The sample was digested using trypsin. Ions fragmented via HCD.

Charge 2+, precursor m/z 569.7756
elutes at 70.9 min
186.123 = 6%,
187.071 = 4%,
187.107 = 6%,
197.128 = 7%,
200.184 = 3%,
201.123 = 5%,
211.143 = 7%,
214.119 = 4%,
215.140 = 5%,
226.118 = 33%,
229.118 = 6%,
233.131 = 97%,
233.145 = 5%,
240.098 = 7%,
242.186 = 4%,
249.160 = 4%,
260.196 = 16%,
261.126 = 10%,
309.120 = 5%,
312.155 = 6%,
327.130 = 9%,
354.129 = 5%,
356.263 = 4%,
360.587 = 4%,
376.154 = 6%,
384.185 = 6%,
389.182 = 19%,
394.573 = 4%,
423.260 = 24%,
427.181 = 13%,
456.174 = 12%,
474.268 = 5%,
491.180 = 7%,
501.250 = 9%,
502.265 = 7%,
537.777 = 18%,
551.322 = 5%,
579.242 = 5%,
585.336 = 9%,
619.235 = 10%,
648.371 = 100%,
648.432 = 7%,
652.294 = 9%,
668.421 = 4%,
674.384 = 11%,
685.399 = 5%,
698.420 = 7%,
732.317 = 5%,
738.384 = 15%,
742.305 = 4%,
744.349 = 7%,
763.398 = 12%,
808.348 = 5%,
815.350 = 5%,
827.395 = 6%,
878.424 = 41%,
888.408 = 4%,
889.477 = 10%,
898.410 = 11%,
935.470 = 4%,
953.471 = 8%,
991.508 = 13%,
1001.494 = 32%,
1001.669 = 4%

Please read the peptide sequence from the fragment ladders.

A neutral mass of 1137.537 Da follows from the precursor at m/z 569.7756 with charge 2+.

y series, read from the C-terminus, starting from water plus a proton (19.018):
y2 260.196: +241.178 = possibly K + L/I
y3 423.260: +163.064 = Y
y4 551.322: +128.062 = Q
y5 648.371: +97.049 = P
y6 763.398: +115.027 = D
y7 878.424: +115.026 = D
y8 991.508: +113.084 = L/I
From the last y ion up to MH+: 147.04 = M(+15.99)

b ions read from the N-terminal end; the starting point is a proton (1.007):
b2 261.126: +260.119 = possibly L/I + M(+15.99), or P + Y
b3 376.154: +115.028 = D
b4 491.180: +115.026 = D

From these steps alone: M(ox)LDDPQY{241.178}. Leu and Ile weigh the same, so both are written L.

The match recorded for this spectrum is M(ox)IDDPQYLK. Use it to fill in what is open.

- LK: calculated 241.179, observed 241.178
The whole peptide comes to 1137.538 Da, against 1137.537 measured.

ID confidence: secure
Assignments:
* 260.196 = y2
* 423.260 = y3
* 551.322 = y4
* 648.371 = y5
* 763.398 = y6
* 878.424 = y7
* 991.508 = y8
* 261.126 = b2
* 376.154 = b3
* 491.180 = b4
* 242.186 = y2-18
* 197.128 = b2-64
* 312.155 = b3-64
* 427.181 = b4-64
* 652.294 = b6-64
* 815.350 = b7-64
* 233.131 = a2
* 537.777 = p-64^2+
* 201.123 = int ID-28
* 226.118 = int PQ
* 229.118 = int ID
* 389.182 = int PQY
* 456.174 = int DDPQ
* 502.265 = int PQYL